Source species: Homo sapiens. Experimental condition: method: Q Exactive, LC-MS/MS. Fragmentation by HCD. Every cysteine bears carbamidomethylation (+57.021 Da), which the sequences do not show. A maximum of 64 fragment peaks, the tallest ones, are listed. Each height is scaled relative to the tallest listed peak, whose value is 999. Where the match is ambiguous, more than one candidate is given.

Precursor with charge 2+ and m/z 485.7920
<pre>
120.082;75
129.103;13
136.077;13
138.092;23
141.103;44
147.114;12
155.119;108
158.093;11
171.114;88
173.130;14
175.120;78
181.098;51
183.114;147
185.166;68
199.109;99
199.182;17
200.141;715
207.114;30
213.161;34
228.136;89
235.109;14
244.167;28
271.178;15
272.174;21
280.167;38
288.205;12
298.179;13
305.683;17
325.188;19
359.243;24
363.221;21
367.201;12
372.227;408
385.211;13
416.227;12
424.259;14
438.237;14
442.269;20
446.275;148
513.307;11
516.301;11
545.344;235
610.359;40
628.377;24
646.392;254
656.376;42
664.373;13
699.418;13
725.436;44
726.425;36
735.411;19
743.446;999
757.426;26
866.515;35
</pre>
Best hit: NLPTVSALR (0.99)
Elemental formula: C42H75N13O13
Precursor mass error: +9.0 ppm
Intensity explained: 78%
Bond coverage: 7 of 8
Protein match: Pyrroline-5-carboxylate reductase 2 (PYCR2, Q96C36)
Observed mass: 969.569 Da
Residues the ladder does not order: N1-L2
Fragment matches:
m/z 158.09: y1-NH3
m/z 171.11: internal PT-CO
m/z 175.12: y1
m/z 181.10: internal PT-H2O
m/z 199.11: internal PT
m/z 200.14: a2
m/z 228.14: b2
m/z 271.18: y2-NH3
m/z 280.17: internal PTV-H2O
m/z 288.21: y2
m/z 298.18: internal PTV
m/z 325.19: b3
m/z 359.24: y3
m/z 363.22: y7-H2O++
m/z 372.23: y7++
m/z 385.21: internal PTVS
m/z 446.28: y4
m/z 545.34: y5
m/z 628.38: y6-H2O
m/z 646.39: y6
m/z 725.44: y7-H2O
m/z 726.43: y7-NH3
m/z 743.45: y7